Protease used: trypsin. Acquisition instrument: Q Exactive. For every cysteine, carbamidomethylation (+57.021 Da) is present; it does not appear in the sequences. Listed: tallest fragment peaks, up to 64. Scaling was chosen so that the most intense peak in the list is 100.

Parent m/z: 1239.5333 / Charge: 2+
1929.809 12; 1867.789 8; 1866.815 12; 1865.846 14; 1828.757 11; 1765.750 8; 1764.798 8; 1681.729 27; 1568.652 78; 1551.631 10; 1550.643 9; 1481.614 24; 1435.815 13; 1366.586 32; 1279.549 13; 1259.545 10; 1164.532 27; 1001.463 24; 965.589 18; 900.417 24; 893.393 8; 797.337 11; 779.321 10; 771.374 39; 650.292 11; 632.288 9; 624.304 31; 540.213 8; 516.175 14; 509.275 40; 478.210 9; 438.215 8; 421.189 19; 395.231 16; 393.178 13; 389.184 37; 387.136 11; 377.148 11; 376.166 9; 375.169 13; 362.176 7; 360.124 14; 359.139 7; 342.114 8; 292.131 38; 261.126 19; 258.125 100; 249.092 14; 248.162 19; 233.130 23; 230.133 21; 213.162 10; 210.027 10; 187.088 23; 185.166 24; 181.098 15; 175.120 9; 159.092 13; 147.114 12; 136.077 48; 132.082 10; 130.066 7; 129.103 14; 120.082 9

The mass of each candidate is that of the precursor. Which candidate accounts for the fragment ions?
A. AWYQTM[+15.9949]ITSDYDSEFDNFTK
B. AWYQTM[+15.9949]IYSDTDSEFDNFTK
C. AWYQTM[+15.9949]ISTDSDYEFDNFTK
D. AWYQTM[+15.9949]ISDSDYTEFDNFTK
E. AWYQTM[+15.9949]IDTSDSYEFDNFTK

Answer: D
Looking at matched b and y ions, we get 15 for A, 15 for B, 16 for C, 20 for D and 15 for E.

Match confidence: 99%
Explained peaks:
y1 147.114
y2 248.162
y3 395.231
y4 509.275
y5 624.304
y6 771.374
y7 900.417
y8 1001.463
y9 1164.532
y10 1279.549
y11 1366.586
y12 1481.614
y13 1568.652
y14 1681.729
y15 1828.757
y16 1929.809
b2 258.125
b3 421.189
b5 650.292
b6 797.337
y1-H2O 129.103
y13-H2O 1550.643
y13-NH3 1551.631
b5-H2O 632.288
b6-H2O 779.321
b7-NH3 893.393
a2 230.133
internal-TM[+15.9949] 249.092
internal-M[+15.9949]I 261.126
internal-YQ 292.131
internal-QTM[+15.9949]-H2O 359.139
internal-TM[+15.9949]I 362.176
internal-YQT-H2O 375.169
internal-QTM[+15.9949] 377.148
internal-YQT 393.178
internal-WYQ 478.210
internal-YQTM[+15.9949] 540.213
Imm-F 120.082
Imm-Y 136.077
Imm-W 159.092